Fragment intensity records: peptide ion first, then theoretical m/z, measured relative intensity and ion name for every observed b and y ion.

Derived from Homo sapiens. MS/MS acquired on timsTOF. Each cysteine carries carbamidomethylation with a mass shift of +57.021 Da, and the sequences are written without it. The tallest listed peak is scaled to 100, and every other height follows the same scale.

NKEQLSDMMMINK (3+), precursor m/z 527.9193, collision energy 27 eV
243.145, int 81.2 b2
261.156, int 76.8 y2
374.240, int 44.9 y3
473.719, int 26.1 b8(2+)
500.246, int 55.8 b4
505.280, int 100.0 y4
613.330, int 49.3 b5
636.321, int 69.6 y5
670.306, int 65.9 y11(2+)
700.362, int 72.5 b6
734.354, int 79.0 y12(2+)
767.361, int 52.2 y6
815.389, int 44.9 b7
882.388, int 50.7 y7
946.430, int 29.7 b8
969.420, int 47.1 y8
1077.470, int 48.6 b9
1082.504, int 42.7 y9
1210.563, int 22.5 y10

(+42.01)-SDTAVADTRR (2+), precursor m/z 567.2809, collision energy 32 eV
245.077, int 47.7 b2
346.124, int 76.9 b3
417.162, int 38.5 b4
432.268, int 73.8 y3
516.230, int 100.0 b5
547.295, int 45.4 y4
618.332, int 90.8 y5
702.294, int 51.6 b7
717.400, int 61.5 y6
788.437, int 47.7 y7
959.443, int 40.8 b9

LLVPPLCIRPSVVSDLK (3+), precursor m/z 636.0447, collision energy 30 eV
227.175, int 39.1 b2
260.197, int 29.4 y2
326.244, int 34.6 b3
375.224, int 33.6 y3
561.324, int 52.9 y5
637.350, int 30.4 y11(2+)
693.892, int 37.0 y12(2+)
742.419, int 74.4 y13(2+)
790.945, int 100.0 y14(2+)
793.464, int 26.3 b7
840.479, int 35.6 y15(2+)
897.021, int 23.9 y16(2+)

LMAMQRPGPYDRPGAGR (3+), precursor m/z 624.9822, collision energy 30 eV
316.169, int 25.0 b3
446.225, int 44.3 y8(2+)
447.209, int 74.3 b4
457.252, int 59.3 y5
523.262, int 74.3 y10(2+)
575.268, int 100.0 b5
708.847, int 39.3 b12(2+)
757.374, int 49.3 b13(2+)
814.907, int 60.7 y15(2+)
849.914, int 49.3 b16(2+)
1260.586, int 20.0 b11

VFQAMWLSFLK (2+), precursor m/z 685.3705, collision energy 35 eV
260.197, int 27.9 y2
375.203, int 31.9 b3
407.265, int 9.1 y3
446.240, int 32.2 b4
494.297, int 47.2 y4
577.280, int 7.8 b5
607.381, int 48.3 y5
763.360, int 15.6 b6
793.461, int 100.0 y6
924.501, int 30.8 y7
995.538, int 41.6 y8
1110.544, int 19.0 b9
1123.597, int 50.4 y9
1270.665, int 11.0 y10

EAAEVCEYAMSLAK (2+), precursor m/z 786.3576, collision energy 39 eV
201.087, int 90.2 b2
272.124, int 100.0 b3
331.234, int 55.6 y3
401.167, int 42.5 b4
418.266, int 75.1 y4
500.235, int 67.3 b5
549.307, int 43.8 y5
620.344, int 45.1 y6
783.407, int 22.2 y7
912.450, int 51.6 y8
1023.409, int 27.4 b9
1072.480, int 43.8 y9
1171.549, int 49.0 y10
1300.591, int 15.0 y11
1371.628, int 24.2 y12

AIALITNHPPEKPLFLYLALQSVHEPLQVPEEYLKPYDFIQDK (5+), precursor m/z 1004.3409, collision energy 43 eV
256.166, int 85.0 b3
262.140, int 62.1 y2
369.250, int 33.3 b4
383.193, int 22.9 y6(2+)
482.334, int 70.6 b5
577.298, int 53.6 y9(2+)
579.319, int 26.1 b11(2+)
643.367, int 29.4 b12(2+)
650.351, int 19.6 y5
697.424, int 36.6 b7
834.483, int 58.8 b8
878.511, int 69.9 b16(2+)
892.941, int 100.0 y14(2+)
928.441, int 48.4 y7
1006.504, int 54.2 y16(2+)
1016.585, int 56.9 b18(2+)
1025.494, int 78.4 y8
1108.646, int 32.0 b20(2+)
1111.573, int 35.9 y18(2+)
1153.589, int 20.3 y9
1172.675, int 42.5 b21(2+)
1244.623, int 19.6 y20(2+)
1285.726, int 30.1 b12
1337.674, int 27.4 y22(2+)
1503.844, int 64.1 b27(2+)

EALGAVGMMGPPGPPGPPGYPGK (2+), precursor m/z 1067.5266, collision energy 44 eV
301.187, int 73.9 y3
442.230, int 60.9 b5
464.250, int 75.0 y4
541.298, int 100.0 b6
598.320, int 85.9 b7
618.325, int 69.6 y6
715.377, int 92.4 y7
729.360, int 85.9 b8
860.400, int 52.2 b9
917.422, int 67.4 b10
966.504, int 37.0 y10
1023.526, int 60.9 y11
1120.579, int 35.9 y12
1168.549, int 30.4 b13
1217.631, int 45.7 y13
1265.602, int 54.3 b14
1274.653, int 48.9 y14
1593.755, int 52.2 y17